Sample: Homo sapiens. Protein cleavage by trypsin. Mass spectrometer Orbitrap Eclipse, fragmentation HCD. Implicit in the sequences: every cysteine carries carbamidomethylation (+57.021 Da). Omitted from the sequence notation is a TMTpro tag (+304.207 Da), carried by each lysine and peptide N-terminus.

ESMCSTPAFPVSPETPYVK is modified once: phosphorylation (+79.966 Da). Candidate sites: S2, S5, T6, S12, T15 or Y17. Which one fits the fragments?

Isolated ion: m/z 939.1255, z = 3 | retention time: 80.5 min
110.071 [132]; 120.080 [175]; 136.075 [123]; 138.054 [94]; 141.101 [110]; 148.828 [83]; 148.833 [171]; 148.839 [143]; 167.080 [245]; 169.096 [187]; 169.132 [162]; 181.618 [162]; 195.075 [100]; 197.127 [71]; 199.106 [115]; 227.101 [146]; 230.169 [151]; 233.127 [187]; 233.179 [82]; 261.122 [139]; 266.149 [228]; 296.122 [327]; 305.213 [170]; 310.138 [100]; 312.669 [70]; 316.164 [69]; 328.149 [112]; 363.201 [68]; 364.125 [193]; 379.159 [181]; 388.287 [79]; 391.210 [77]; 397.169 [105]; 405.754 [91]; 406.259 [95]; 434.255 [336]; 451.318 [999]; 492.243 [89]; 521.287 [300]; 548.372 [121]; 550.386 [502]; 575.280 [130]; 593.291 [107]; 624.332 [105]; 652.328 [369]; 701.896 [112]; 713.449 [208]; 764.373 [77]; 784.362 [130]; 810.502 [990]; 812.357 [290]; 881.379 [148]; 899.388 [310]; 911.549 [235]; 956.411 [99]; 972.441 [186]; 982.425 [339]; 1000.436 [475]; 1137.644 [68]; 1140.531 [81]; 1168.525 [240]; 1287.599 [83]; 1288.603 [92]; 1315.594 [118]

The observation of y5 at 911.549 and y7 at 1137.644 is consistent with S12 and inconsistent with T15. On the basis of y3 at 713.449, y4 at 810.502 and y5 at 911.549, the site that fits is S12, not Y17. S12 accounts for b6 at 1000.436, b8 at 1168.525 and b9 at 1315.594, which T6 cannot do. Result: site S12, ESMCSTPAFPVS(ph)PETPYVK.

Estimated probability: 0.99
Peak assignments:
451.318	y1
810.502	y4
550.386	y2
1000.436	b6
652.328	b3
982.425	b6-H2O
434.255	b1
899.388	b5
521.287	b2
812.357	b4
1168.525	b8
911.549	y5
713.449	y3
364.125	internal PVS(ph)
233.127	internal PY-CO
169.096	internal PA
972.441	a6
120.080	Imm-F
305.213	whole tag
169.132	internal PV-CO
881.379	b5-H2O
227.101	internal PE
261.122	internal PY
784.362	a4
136.075	Imm-Y
1315.594	b9
199.106	internal TP
328.149	internal PET
701.896	y10-H3PO4²⁺
141.101	internal PA-CO
624.332	a3
310.138	internal PET-H2O
406.259	a1
1288.603	a9+i
405.754	y4²⁺
1287.599	a9
1140.531	a8
197.127	internal PV
316.164	internal PAF
1137.644	y7